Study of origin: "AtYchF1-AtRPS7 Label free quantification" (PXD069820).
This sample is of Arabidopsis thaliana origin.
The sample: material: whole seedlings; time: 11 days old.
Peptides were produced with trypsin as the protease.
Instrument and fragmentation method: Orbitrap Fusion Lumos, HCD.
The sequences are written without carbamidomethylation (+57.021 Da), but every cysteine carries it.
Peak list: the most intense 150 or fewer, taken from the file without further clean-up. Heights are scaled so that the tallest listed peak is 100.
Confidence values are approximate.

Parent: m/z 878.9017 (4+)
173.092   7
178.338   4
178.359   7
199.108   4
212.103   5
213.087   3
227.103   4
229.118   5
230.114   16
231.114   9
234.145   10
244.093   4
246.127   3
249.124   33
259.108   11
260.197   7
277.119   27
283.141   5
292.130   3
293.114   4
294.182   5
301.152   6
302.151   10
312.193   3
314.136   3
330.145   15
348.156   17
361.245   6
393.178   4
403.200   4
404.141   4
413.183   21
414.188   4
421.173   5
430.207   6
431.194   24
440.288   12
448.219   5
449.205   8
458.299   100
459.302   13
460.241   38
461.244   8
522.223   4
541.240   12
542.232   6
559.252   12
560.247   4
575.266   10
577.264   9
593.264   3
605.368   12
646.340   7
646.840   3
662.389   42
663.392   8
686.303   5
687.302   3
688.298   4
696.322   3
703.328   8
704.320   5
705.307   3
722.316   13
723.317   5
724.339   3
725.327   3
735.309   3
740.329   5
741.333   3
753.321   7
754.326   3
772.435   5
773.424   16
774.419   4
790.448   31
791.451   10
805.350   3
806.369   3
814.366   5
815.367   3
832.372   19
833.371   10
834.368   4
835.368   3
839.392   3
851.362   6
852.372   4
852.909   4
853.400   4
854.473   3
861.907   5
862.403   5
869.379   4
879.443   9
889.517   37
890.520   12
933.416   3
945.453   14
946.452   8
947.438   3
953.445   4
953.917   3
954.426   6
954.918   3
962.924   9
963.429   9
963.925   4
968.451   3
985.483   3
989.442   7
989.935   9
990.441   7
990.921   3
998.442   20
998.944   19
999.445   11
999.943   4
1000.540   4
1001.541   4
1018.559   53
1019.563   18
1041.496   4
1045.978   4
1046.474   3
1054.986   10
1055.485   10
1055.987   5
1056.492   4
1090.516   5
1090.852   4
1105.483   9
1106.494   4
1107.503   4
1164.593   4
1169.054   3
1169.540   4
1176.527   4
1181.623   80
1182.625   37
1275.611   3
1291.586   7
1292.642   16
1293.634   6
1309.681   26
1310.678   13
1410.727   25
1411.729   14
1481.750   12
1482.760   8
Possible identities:
- ESVNEGHPDKLCDQISDAILDACLEQDPESK, probability 90%
Modified residues: only the fixed ones; Chemical formula: C144H230N40O58S2; Calculated monoisotopic mass: 3511.5719 Da; Mass error: +1.6 ppm; Intensity explained: 23%; Precursor neutral mass: 3511.578 Da; Residues whose order the peaks leave open: E1-H7, P8-Q14, I15-D17, L20-D21, P28-E29, S30-K31
Marked peaks: y3-H2O++ = 173.092 | y2+ = 234.145 | y4+ = 460.241 | y4+ iso1 = 461.244 | y5+ = 575.266 | y6-NH3+ = 686.303 | y6-NH3+ iso1 = 687.302 | y6+ = 703.328 | a7+ = 725.327 | b7-H2O+ = 735.309 | b7+ = 753.321 | b7+ iso1 = 754.326 | b14++ = 805.350 | y7-H2O+ = 814.366 | y7-H2O+ iso1 = 815.367 | y7+ = 832.372 | y7+ iso1 = 833.371 | y7+ iso2 = 834.368 | y7+ iso3 = 835.368 | y8+ = 945.453 | y8+ iso1 = 946.452 | b17-H2O++ = 953.917 | b17-H2O++ iso1 = 954.426 | b17++ = 962.924 | b17++ iso1 = 963.429 | b17++ iso2 = 963.925 | b18-H2O++ = 989.442 | b18-H2O++ iso1 = 989.935 | b18-H2O++ iso2 = 990.441 | b18++ = 998.442 | b18++ iso1 = 998.944 | b18++ iso2 = 999.445 | b18++ iso3 = 999.943 | b19-H2O++ = 1045.978 | b19-H2O++ iso1 = 1046.474 | b19++ = 1054.986 | b19++ iso1 = 1055.485 | b19++ iso2 = 1055.987 | b19++ iso3 = 1056.492 | y9+ = 1105.483 | y9+ iso1 = 1106.494 | y9+ iso2 = 1107.503 | b21++ = 1169.054 | y10+ = 1176.527